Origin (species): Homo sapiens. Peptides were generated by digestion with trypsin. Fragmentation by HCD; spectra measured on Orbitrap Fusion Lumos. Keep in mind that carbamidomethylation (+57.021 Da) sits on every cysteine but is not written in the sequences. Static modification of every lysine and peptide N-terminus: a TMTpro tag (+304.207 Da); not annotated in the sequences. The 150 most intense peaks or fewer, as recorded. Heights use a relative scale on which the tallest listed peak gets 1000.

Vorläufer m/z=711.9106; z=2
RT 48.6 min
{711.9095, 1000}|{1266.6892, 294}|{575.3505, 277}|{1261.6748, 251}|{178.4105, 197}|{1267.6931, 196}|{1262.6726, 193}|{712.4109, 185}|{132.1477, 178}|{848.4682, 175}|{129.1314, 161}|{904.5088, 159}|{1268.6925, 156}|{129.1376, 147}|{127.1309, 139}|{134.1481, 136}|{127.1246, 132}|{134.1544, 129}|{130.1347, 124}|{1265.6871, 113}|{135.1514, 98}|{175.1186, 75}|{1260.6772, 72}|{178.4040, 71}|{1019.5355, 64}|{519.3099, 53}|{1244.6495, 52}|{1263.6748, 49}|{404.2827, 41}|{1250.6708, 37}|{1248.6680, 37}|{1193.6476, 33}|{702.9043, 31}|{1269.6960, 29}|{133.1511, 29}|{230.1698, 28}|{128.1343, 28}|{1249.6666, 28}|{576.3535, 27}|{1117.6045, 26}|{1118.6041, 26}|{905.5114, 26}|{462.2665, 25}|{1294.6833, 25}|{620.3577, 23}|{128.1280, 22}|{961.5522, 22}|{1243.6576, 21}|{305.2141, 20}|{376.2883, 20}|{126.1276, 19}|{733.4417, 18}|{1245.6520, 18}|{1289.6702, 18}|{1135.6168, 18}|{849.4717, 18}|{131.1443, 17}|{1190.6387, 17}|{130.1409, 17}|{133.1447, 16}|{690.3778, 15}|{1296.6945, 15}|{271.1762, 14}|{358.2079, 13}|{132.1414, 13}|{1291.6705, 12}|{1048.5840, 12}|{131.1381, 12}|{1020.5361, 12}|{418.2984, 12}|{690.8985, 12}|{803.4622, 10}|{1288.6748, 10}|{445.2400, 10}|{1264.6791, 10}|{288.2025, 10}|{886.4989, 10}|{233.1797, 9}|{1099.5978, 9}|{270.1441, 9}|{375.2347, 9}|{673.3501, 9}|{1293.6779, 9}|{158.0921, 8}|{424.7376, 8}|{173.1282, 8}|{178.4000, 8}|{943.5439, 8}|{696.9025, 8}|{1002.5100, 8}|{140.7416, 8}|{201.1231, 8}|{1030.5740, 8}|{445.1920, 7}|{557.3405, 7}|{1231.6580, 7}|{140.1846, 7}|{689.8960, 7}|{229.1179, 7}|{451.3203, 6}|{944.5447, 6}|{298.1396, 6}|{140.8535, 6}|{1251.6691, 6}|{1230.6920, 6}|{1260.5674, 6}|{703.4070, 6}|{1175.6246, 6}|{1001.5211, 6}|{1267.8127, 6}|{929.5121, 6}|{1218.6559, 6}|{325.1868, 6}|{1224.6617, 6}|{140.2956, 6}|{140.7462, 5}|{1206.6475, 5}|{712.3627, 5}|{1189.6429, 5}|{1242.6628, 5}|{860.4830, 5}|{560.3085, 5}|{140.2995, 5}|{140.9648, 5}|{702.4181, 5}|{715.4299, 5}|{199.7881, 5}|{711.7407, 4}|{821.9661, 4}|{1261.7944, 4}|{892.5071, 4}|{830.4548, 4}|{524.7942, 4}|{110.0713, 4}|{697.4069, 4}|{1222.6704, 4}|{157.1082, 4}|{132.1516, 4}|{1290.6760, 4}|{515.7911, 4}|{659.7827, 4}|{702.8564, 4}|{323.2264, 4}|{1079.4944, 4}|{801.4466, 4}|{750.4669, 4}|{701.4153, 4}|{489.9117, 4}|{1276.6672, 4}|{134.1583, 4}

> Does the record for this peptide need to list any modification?
No, none to report.

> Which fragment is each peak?
* 175.1186 = y1 +R
* 288.2025 = y2 +I
* 375.2347 = y3 +S
* 462.2665 = y4 +S
* 575.3505 = y5 +I
* 690.3778 = y6 +D
* 803.4622 = y7 +L
* 904.5088 = y8 +T
* 1019.5355 = y9 +D
* 404.2827 = b1 +V
* 519.3099 = b2 +D
* 620.3577 = b3 +T
* 733.4417 = b4 +L
* 848.4682 = b5 +D
* 961.5522 = b6 +I
* 1048.5840 = b7 +S
* 1135.6168 = b8 +S
* 157.1082 = y1-H2O
* 158.0921 = y1-NH3
* 271.1762 = y2-NH3
* 358.2079 = y3-NH3
* 445.2400 = y4-NH3
* 557.3405 = y5-H2O
* 673.3501 = y6-NH3
* 886.4989 = y8-H2O
* 1001.5211 = y9-H2O
* 1002.5100 = y9-NH3
* 715.4299 = b4-H2O
* 830.4548 = b5-H2O
* 943.5439 = b6-H2O
* 1030.5740 = b7-H2O
* 1117.6045 = b8-H2O
* 1230.6920 = b9-H2O
* 376.2883 = a1
* 702.9043 = prec-H2O^2
* 711.9095 = prec^2
* 173.1282 = internal IS-CO
* 201.1231 = internal IS
* 229.1179 = internal LD
* 445.1920 = internal DTLD
* 305.2141 = tag ion
* 126.1276 = reporter
* 127.1246 = reporter
* 127.1309 = reporter
* 128.1280 = reporter
* 128.1343 = reporter
* 129.1314 = reporter
* 129.1376 = reporter
* 130.1347 = reporter
* 130.1409 = reporter
* 131.1381 = reporter
* 131.1443 = reporter
* 132.1414 = reporter
* 132.1477 = reporter
* 132.1516 = reporter
* 133.1447 = reporter
* 133.1511 = reporter
* 134.1481 = reporter
* 134.1544 = reporter
* 134.1583 = reporter
* 135.1514 = reporter
* 576.3535 = y5 M+1
* 703.4070 = prec-H2O^2 M+1
* 712.4109 = prec^2 M+1
* 849.4717 = b5 M+1
* 905.5114 = y8 M+1
* 944.5447 = b6-H2O M+1
* 1020.5361 = y9 M+1
* 1118.6041 = b8-H2O M+1

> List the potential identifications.
VDTLDISSIR (very high, 99%)

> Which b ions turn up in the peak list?
b1, b2, b3, b4, b5, b6, b7 and b8.

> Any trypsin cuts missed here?
None were missed.

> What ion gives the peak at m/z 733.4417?
m/z 733.4417 is assigned as b4, that is, the first 4 residues (VDTL), charge 1+.

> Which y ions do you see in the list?
y1, y2, y3, y4, y5, y6, y7, y8 and y9.